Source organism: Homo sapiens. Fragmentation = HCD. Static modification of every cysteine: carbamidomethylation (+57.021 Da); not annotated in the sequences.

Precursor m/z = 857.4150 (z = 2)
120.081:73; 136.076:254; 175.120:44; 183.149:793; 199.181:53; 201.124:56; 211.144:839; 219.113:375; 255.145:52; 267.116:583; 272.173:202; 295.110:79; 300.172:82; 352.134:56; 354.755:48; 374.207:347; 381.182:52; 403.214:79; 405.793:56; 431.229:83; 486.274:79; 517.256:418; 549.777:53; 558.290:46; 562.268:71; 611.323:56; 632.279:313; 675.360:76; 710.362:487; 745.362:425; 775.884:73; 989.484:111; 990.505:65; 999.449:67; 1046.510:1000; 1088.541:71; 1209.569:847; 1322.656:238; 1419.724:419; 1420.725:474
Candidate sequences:
* YMPLYGMLLDNMPR: 0.99
Modifications: none; Molecular formula: C77H120N18O20S3; Calculated mass: 1712.8088 Da; Share of listed intensity explained: 86%; Taxon: Homo sapiens; Measured neutral mass: 1712.815 Da; Order not shown by the fragments: M7-L8
Peak identities:
1046.51	y9
1209.57	y10
211.14	PL internal
183.15	PL-CO internal
267.12	a2
710.36	y12++
1420.73	y12 isotope
745.36	y6
1419.72	y12
517.26	y4
374.21	PLY internal
632.28	y5
136.08	Y immonium
1322.66	y11
272.17	y2
989.48	y8
431.23	PLYG internal
403.21	y3
295.11	b2
775.88	y13++
562.27	PLYGM internal
352.13	YGM internal
255.15	y2-NH3
175.12	y1